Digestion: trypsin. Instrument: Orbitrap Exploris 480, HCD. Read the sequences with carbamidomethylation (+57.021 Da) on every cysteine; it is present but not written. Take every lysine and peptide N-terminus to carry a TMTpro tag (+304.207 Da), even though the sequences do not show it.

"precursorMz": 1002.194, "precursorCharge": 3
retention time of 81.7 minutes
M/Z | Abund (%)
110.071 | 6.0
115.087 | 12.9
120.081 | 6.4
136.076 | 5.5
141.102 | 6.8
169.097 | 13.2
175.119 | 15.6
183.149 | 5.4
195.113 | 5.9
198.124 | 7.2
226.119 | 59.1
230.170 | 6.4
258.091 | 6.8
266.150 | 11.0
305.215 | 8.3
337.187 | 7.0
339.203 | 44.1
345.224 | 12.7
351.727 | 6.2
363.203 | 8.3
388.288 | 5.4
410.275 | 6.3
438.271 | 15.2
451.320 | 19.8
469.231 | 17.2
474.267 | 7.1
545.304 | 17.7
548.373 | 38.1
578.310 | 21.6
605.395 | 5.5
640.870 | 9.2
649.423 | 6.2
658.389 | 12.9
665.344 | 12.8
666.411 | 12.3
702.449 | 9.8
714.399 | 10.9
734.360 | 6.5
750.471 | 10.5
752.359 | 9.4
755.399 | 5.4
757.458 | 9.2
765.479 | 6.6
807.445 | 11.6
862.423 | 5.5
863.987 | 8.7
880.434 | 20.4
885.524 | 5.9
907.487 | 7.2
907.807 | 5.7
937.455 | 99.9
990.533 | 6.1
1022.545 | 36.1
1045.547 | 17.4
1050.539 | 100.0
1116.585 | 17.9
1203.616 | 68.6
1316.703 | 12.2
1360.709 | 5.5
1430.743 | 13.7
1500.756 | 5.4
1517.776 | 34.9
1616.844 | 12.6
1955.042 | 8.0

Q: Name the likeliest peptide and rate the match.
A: GTDSSQGIPQLVSNISACQVIAEAVR
Match probability: 99%

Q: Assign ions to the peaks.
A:
1050.539 b8
937.455 b7
1203.616 y11
226.119 PQ internal
339.203 IPQ internal
1022.545 a8
1517.776 y14
578.310 b3
880.434 b6
1116.585 y10
545.304 y5
1045.547 y9
175.119 y1
438.271 PQLV internal
1430.743 y13
658.389 y6
665.344 b4
345.224 y3
1616.844 y15
1316.703 y12
757.458 y7
305.215 whole tag
1955.042 y18
198.124 PQ-CO internal
474.267 y4
734.360 b5-H2O
885.524 y8
862.423 b6-H2O
1500.756 y14-NH3